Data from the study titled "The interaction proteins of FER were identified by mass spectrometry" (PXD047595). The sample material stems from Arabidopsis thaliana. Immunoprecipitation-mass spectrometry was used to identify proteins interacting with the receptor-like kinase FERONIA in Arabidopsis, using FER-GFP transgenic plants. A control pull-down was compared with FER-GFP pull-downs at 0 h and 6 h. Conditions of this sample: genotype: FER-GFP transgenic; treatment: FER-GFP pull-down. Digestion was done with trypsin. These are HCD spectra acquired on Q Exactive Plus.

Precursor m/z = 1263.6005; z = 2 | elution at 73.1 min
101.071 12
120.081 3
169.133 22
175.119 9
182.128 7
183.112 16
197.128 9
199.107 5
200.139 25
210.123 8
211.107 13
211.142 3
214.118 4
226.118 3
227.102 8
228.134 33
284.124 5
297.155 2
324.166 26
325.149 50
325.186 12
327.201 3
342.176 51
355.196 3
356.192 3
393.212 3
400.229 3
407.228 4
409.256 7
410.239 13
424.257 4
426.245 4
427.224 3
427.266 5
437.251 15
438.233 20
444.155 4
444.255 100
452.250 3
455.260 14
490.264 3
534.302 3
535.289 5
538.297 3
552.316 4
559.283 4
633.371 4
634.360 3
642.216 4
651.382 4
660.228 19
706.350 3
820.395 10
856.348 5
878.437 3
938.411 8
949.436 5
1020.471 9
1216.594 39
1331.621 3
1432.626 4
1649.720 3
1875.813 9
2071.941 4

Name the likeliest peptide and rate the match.
- QVNLPVPEGC[+57.0215]TDPVAENFDPTAR [almost certain]

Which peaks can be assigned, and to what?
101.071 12 a1
120.081 3 immonium F
169.133 22 internal PV-CO
175.119 9 y1
182.128 7 ?
183.112 16 ?
197.128 9 internal PV
199.107 5 internal PT
200.139 25 a2
210.123 8 b2-H2O
211.107 13 b2-NH3
211.142 3 internal LP
214.118 4 internal VN
226.118 3 ?
227.102 8 internal PE
228.134 33 b2
284.124 5 internal PEG
297.155 2 ?
324.166 26 b3-H2O
325.149 50 b3-NH3
325.186 12 internal NLP
327.201 3 internal VNL
342.176 51 b3
355.196 3 ?
356.192 3 ?
393.212 3 ?
400.229 3 ?
407.228 4 ?
409.256 7 ?
410.239 13 ?
424.257 4 internal VNLP
426.245 4 y4-H2O
427.224 3 ?
427.266 5 a4
437.251 15 b4-H2O
438.233 20 b4-NH3
444.155 4 internal PEGC[+57.0215]
444.255 100 y4
452.250 3 ?
455.260 14 b4
490.264 3 ?
534.302 3 b5-H2O
535.289 5 b5-NH3
538.297 3 ?
552.316 4 b5
559.283 4 y5
633.371 4 b6-H2O
634.360 3 b6-NH3
642.216 4 ?
651.382 4 b6
660.228 19 internal PEGC[+57.0215]TD
706.350 3 y6
820.395 10 y7
856.348 5 ?
878.437 3 ?
938.411 8 y17 2+
949.436 5 y8
1020.471 9 y9
1216.594 39 y11
1331.621 3 y12
1432.626 4 ?
1649.720 3 y15
1875.813 9 y17
2071.941 4 y19

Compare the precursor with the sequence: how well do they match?
Using the theoretical m/z of 1263.6001, one obtains an error of +0.3 ppm.

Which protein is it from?
Ribulose bisphosphate carboxylase/oxygenase activase, chloroplastic (RCA, P10896), residues 442 to 464.